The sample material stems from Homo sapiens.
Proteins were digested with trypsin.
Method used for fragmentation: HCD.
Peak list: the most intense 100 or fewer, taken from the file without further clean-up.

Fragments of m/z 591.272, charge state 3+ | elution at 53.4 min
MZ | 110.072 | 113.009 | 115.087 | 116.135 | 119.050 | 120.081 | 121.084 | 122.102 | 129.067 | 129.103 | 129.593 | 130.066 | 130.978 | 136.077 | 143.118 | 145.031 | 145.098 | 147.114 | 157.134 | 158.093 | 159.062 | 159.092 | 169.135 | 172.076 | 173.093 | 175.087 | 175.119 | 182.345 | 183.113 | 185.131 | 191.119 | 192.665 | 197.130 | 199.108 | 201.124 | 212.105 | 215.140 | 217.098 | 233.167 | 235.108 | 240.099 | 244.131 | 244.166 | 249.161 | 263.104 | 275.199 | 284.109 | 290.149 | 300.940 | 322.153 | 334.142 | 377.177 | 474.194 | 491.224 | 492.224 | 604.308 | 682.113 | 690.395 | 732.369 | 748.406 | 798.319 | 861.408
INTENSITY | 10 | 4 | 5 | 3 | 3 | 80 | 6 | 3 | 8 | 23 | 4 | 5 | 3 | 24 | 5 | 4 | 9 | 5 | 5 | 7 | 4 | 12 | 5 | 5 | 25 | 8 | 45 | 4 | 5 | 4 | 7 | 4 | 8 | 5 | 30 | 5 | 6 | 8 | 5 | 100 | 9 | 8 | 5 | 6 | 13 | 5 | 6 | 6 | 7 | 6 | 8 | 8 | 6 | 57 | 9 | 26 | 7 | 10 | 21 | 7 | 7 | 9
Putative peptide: DFADWYLEQLNSDR
Estimated confidence: confident
Modifications: none
Molecular formula: C79H110N20O27
Calculated mass: 1770.7849 Da
Matched intensity: 59%
Bonds covered: 10 of 13
Species: Homo sapiens
Annotation:
y1 +R: 175.119
y2 +D: 290.149
y3 +S: 377.177
y4 +N: 491.224
y5 +L: 604.308
y6 +Q: 732.369
y7 +E: 861.408
b2 +DF: 263.104
b3 +A: 334.142
b6 +DWY: 798.319
y1-NH3: 158.093
y4-NH3: 474.194
a2: 235.108
imm F: 120.081
imm Y: 136.077
imm W: 159.092
imm F isotope: 121.084
y4 isotope: 492.224